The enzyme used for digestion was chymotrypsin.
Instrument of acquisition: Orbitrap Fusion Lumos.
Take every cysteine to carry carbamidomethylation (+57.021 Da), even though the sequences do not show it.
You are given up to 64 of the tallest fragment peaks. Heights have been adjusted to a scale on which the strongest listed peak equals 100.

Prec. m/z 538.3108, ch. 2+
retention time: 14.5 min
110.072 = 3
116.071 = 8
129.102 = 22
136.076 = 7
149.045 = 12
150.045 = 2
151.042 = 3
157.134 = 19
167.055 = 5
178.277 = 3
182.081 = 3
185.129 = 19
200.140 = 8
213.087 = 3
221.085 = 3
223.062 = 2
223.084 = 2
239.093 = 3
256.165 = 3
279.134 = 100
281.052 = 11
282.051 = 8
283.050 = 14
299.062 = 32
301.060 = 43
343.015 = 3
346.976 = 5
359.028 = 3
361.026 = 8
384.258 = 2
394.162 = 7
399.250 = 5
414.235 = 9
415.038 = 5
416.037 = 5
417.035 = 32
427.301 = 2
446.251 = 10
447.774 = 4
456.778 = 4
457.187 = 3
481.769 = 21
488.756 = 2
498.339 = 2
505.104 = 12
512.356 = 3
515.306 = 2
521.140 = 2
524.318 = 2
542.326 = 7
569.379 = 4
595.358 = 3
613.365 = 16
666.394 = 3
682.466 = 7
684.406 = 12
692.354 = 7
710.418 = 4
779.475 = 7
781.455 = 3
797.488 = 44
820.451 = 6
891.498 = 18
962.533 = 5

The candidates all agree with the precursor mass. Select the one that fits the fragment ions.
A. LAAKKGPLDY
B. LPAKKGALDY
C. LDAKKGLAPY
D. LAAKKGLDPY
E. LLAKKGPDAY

The answer is LAAKKGLDPY, option D.

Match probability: 99%
Fragment annotation: y1 = 182.081, y2 = 279.134, y3 = 394.162, y6 = 692.354, y7 = 820.451, y8 = 891.498, y8(2+) = 446.251, y9 = 962.533, y9(2+) = 481.769, b2 = 185.129, b3 = 256.165, b4 = 384.258, b5 = 512.356, b6 = 569.379, b7 = 682.466, b8 = 797.488, b8(2+) = 399.250, b9(2+) = 447.774, b8-H2O = 779.475, a2 = 157.134, int. AK = 200.140, int. DP = 213.087, int. KGLD = 414.235, int. KKGL = 427.301, Y immonium = 136.076